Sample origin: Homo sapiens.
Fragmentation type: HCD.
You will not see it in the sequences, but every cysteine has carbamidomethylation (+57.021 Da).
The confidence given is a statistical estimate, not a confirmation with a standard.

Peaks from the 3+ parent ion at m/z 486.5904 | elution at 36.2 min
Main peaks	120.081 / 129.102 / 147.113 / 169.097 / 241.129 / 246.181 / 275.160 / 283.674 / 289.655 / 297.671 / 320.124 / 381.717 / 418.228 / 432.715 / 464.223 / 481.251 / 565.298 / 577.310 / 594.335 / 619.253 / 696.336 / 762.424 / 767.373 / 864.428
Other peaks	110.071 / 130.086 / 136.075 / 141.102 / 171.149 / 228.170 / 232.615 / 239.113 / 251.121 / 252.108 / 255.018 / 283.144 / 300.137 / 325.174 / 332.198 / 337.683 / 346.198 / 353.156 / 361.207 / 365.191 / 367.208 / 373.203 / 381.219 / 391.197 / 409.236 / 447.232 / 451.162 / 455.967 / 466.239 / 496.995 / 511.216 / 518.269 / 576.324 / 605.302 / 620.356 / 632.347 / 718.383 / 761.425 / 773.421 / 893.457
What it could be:
  KTHNLPAMFGDVK (secure, 99%)
Modified residues: none | Chemical formula: C65H104N18O18S | Calculated mass: 1456.7497 Da | Mass error: -0.2 ppm
Identified fragments:
imm(H) 110.071
imm(F) 120.081
y1-H2O 129.102
y1-NH3 130.086
PA-CO internal 141.102
y1 147.113
PA internal 169.097
y2-H2O 228.170
b4-NH3^2 232.615
TH internal 239.113
b4^2 241.129
y2 246.181
HN internal 252.108
b5^2 297.671
PAM internal 300.137
FGD internal 320.124
b6-NH3^2 337.683
b6^2 346.198
THN internal 353.156
y3 361.207
HNL internal 365.191
b3 367.208
b7-NH3^2 373.203
b7^2 381.717
y4 418.228
y8^2 432.715
b8^2 447.232
MFGD internal 451.162
b4-NH3 464.223
THNL internal 466.239
b4 481.251
y5 565.298
b5-H2O 576.324
b5-NH3 577.310
b5 594.335
PAMFGD internal 619.253
y6 696.336
b7 762.424
y7 767.373
y8 864.428
b8 893.457